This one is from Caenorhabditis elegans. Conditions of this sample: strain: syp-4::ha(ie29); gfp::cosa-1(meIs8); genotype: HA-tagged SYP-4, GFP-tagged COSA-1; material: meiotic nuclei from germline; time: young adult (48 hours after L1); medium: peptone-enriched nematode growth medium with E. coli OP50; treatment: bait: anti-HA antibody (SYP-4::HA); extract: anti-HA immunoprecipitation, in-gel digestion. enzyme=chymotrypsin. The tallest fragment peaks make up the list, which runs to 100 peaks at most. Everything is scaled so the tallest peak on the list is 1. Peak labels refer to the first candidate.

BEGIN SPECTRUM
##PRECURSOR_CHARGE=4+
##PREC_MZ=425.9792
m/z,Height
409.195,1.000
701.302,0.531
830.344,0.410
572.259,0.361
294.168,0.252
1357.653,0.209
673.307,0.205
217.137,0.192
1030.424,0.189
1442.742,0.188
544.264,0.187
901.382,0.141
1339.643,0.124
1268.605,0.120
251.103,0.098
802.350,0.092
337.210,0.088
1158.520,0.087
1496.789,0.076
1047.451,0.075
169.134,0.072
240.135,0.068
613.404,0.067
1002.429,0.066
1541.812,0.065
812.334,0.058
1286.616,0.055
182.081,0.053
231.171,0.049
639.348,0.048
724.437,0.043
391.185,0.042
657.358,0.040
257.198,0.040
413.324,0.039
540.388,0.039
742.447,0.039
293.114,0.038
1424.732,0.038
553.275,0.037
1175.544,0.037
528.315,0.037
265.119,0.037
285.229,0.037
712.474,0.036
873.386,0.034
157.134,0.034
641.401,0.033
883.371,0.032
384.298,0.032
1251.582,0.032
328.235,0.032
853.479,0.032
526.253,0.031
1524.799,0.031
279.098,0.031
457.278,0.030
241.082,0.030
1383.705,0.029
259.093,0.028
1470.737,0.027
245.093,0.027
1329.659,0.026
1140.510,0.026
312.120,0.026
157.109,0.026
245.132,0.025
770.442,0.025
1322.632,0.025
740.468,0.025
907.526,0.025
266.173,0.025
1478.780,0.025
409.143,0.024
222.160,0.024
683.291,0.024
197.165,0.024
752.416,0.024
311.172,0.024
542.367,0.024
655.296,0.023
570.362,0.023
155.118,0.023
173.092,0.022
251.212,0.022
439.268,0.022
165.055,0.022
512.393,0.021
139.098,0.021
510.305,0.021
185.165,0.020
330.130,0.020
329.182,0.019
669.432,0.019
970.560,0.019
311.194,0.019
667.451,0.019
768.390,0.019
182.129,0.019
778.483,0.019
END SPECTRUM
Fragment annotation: [(231.17, "y2"), (241.08, "int. EE-H2O"), (251.10, "int. DY-CO"), (257.20, "int. KK"), (259.09, "int. EE"), (265.12, "int. YE-CO"), (266.17, "a2"), (279.10, "int. DY"), (293.11, "int. YE"), (294.17, "b2"), (311.17, "int. AEK-H2O"), (312.12, "int. EEA-H2O"), (328.24, "int. KKA"), (329.18, "int. AEK"), (330.13, "int. EEA"), (391.19, "b3-H2O"), (409.20, "b3"), (457.28, "int. AEKK"), (544.26, "a4"), (572.26, "b4"), (673.31, "a5"), (683.29, "b5-H2O"), (701.30, "b5"), (802.35, "a6"), (812.33, "b6-H2O"), (830.34, "b6"), (873.39, "a7"), (883.37, "b7-H2O"), (901.38, "b7"), (1002.43, "a8"), (1030.42, "b8"), (1140.51, "b9-H2O"), (1158.52, "b9"), (1268.61, "b10-H2O"), (1286.62, "b10"), (1329.66, "a11"), (1339.64, "b11-H2O"), (1357.65, "b11"), (1442.74, "a12"), (1470.74, "b12")]
Ranking: {"RHDYEEAEKKAIVL": "99%"}
Chemical formula: C75H121N21O24
Calculated mass: 1699.8893 Da
Cleavages seen: 11 of 13
From protein: Ribosomal RNA processing protein 1 homolog (rrp-1, Q18674)
Organism: Caenorhabditis elegans
Neutral mass: 1699.888 Da